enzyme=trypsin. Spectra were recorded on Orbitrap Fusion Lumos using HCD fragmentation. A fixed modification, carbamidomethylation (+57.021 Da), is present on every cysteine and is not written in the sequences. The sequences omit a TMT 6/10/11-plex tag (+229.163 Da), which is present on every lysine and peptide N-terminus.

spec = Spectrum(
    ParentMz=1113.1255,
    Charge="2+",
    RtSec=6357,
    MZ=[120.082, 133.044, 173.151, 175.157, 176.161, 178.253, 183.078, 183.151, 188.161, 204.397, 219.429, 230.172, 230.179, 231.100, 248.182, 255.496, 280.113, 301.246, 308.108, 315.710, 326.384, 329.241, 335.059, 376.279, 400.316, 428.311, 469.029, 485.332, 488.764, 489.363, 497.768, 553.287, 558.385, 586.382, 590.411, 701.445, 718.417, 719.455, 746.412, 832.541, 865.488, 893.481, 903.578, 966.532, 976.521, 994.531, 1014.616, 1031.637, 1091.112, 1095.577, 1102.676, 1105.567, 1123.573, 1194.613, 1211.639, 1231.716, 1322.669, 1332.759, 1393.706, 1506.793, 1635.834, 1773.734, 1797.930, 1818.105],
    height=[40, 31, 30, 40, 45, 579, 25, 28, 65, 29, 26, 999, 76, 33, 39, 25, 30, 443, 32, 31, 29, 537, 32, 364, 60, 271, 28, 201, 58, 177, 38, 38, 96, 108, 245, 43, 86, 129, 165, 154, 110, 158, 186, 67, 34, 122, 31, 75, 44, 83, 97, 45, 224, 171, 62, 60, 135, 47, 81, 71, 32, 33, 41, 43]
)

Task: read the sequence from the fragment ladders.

At charge 2+, a precursor m/z of 1113.1255 gives a neutral mass of 2224.236 Da.

y series (read from the C-terminus; start 19.018, water plus a proton):
y1 376.279: +357.261 = K(+229.16)
y2 489.363: +113.084 = L/I
y3 590.411: +101.048 = T
y4 719.455: +129.044 = E
y5 832.541: +113.086 = L/I
y6 903.578: +71.037 = A
y7 1031.637: +128.059 = Q
y8 1102.676: +71.039 = A
y9 1231.716: +129.040 = E
y10 1332.759: +101.043 = T
y? 1797.930: +465.171 = a gap, not read here
From the last y ion to the intact peptide (MH+): 427.31 = a mass that would fit V + V, after taking off the terminal +229.16

b ladder (N-terminus first), start = proton (1.007):
b1 329.241: +328.234 = V with the terminal +229.16
b2 428.311: +99.070 = V
b3 485.332: +57.021 = G
b4 586.382: +101.050 = T
b5 746.412: +160.030 = C(+57.02)
b6 893.481: +147.069 = F
b7 994.531: +101.050 = T
b8 1123.573: +129.042 = E
b9 1194.613: +71.040 = A
b10 1322.669: +128.056 = Q
b11 1393.706: +71.037 = A
b12 1506.793: +113.087 = L/I
b13 1635.834: +129.041 = E
Gap between the last b ion and the whole peptide (MH+, less water): 571.40 = a gap, not read here

The match is the peptide VVGTCFTEAQALETLK. Its calculated mass is 2224.218 Da. The ladders do not distinguish L from I.

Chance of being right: 0.99
Peak identities: 230.172 is whole tag, 329.241 is b1, 301.246 is a1, 376.279 is y1, 428.311 is b2, 590.411 is y3, 1123.573 is b8, 485.332 is b3, 903.578 is y6, 489.363 is y2, 1194.613 is b9, 746.412 is b5, 893.481 is b6, 832.541 is y5, 1322.669 is b10, 719.455 is y4, 994.531 is b7, 865.488 is a6, 586.382 is b4, 1102.676 is y8, 558.385 is a4, 718.417 is a5, 1095.577 is a8, 1393.706 is b11, 1031.637 is y7, 1506.793 is b12, 966.532 is a7, 1231.716 is y9, 400.316 is a2, 1332.759 is y10, 1105.567 is b8-H2O, 701.445 is y4-H2O, 1797.930 is y14, 120.082 is immonium F, 976.521 is b7-H2O, 231.100 is int. TE, 1635.834 is b13, 308.108 is int. CF, 133.044 is immonium C(cam), 1014.616 is y7-NH3, 280.113 is int. CF-CO